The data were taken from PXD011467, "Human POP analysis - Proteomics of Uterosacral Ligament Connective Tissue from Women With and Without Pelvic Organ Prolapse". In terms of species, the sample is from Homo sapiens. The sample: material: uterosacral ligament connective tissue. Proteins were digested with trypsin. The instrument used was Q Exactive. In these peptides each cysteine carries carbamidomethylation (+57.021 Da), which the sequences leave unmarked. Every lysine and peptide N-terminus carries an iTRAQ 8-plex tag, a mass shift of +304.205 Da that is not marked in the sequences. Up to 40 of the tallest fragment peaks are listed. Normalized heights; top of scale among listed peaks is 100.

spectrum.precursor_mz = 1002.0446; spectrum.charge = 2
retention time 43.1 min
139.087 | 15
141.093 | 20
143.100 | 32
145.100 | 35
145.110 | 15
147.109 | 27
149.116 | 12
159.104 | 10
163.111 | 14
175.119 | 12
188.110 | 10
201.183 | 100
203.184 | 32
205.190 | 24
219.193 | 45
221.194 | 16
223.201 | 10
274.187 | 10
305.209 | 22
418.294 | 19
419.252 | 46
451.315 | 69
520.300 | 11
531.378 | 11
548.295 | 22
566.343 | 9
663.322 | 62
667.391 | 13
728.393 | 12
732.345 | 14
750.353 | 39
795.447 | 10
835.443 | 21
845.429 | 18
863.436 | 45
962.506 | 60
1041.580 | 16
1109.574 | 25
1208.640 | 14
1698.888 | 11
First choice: NEDSLVFVQTDK - 99%
Mods: only the fixed ones | Molecular formula: C74[13C]14H143N21[15N]2O29 | Calculated monoisotopic mass: 2002.0832 Da | Mass error: -4.3 ppm | Intensity explained: 52% | Backbone bonds with an ion: 11 of 11 | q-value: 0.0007 | Protein: Alpha-2-macroglobulin (A2M, P01023) | Location: 124-135 | Taxon: Homo sapiens | Measured neutral mass: 2002.075 Da | Order taken from the database: none
Peak identities:
ion	m/z
tag ion	305.21
b1	419.25
y1	451.32
a2	520.30
b2	548.30
y2	566.34
b3	663.32
y3	667.39
y10++	728.39
b4-H2O	732.35
b4	750.35
y4	795.45
a5	835.44
b5-H2O	845.43
b5	863.44
b6	962.51
y6	1041.58
b7	1109.57
b8	1208.64